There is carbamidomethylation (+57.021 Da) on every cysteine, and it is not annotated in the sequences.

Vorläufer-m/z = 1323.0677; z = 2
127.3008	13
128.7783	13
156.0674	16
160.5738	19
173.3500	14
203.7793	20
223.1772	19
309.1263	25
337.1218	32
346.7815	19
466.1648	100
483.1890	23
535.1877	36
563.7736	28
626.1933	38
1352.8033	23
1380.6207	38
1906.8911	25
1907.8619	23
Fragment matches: 466.16 [b3] | 1380.62 [y12] | 626.19 [b4] | 337.12 [b2] | 309.13 [a2]
Proposed sequence: [+42.0106]-MYECLPTDVNPACTNEQGYNVK
Match probability: 40%

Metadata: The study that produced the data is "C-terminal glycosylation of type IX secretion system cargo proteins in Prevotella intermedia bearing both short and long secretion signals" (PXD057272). Organism: Prevotella intermedia ATCC 25611 = DSM 20706. Experimental condition: strain: ATCC 25611; medium: brain-heart infusion and tryptic soy broth with hemin, vitamin K and cysteine; time: 24 h growth. The proteins were cleaved with trypsin. For these measurements the instrument was Orbitrap Fusion Lumos.